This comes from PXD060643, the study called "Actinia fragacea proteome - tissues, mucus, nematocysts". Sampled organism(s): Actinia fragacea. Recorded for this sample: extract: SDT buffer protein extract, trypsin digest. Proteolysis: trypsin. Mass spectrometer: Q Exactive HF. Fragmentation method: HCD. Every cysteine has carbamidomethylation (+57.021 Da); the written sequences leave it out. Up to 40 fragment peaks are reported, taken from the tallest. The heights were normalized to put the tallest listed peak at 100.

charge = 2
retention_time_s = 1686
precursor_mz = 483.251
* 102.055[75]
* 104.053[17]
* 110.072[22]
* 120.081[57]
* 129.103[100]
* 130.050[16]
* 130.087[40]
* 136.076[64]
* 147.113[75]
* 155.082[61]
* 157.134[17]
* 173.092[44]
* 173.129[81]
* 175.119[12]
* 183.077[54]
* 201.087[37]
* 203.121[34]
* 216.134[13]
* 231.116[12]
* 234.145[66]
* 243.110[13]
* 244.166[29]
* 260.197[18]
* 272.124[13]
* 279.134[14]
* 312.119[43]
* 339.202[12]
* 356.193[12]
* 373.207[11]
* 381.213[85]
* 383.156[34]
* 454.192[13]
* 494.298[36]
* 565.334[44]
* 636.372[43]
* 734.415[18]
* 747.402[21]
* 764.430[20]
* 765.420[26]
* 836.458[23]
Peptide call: EAEAAIFSK, probability 99%
Modifications: none; Chemical formula: C43H68N10O15; Backbone bonds with an ion: 8 of 8; From protein: Pyruvate kinase (LOC116300021, A0A6P8I9C5); Location: 382-390
Annotated peaks: {"a1+": 102.06, "imm(F)": 120.08, "y1-H2O+": 129.10, "y1-NH3+": 130.09, "y1+": 147.11, "a2+": 173.09, "b2-H2O+": 183.08, "b2+": 201.09, "y2-H2O+": 216.13, "y2+": 234.15, "int. AEA": 272.12, "b3-H2O+": 312.12, "y3+": 381.21, "b4-H2O+": 383.16, "b5-H2O+": 454.19, "y4+": 494.30, "y5+": 565.33, "y6+": 636.37, "y7-H2O+": 747.40, "y7+": 765.42, "y8+": 836.46}